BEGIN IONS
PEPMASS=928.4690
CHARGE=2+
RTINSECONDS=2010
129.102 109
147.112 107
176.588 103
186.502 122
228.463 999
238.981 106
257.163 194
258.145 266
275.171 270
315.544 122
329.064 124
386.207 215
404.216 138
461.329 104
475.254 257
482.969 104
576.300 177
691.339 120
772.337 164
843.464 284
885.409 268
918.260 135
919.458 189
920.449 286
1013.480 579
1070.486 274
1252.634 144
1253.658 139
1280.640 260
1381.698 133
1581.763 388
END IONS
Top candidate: NSDRNQGLQGPLTAEQK
Confidence in the match: 99%
Other candidates: none close
PTMs: none; Formula: C75H126N26O29; Monoisotopic mass: 1854.9184 Da; From protein: Pre-mRNA-splicing factor CWC25 homolog (CWC25, Q9NXE8); Protein positions: 233-249
Peak annotations:
y1: 147.112
y2: 275.171
y3: 404.216
y4: 475.254
y5: 576.300
y8: 843.464
b7: 772.337
b8: 885.409
b9: 1013.480
b10: 1070.486
b12: 1280.640
b13: 1381.698
b13^2+: 691.339
b15: 1581.763
y1-H2O: 129.102
y2-H2O: 257.163
y2-NH3: 258.145
y3-H2O: 386.207
y12-NH3: 1252.634
p-H2O^2+: 919.458

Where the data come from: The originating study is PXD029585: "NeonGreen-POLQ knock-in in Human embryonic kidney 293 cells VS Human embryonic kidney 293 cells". The sample under study is from Homo sapiens. Conditions of this sample: strain: HEK-293T; material: nuclear extract; extract: mNeonGreen-Trap immunoprecipitation. Enzyme: trypsin. Acquired on Orbitrap Exploris 480 with HCD.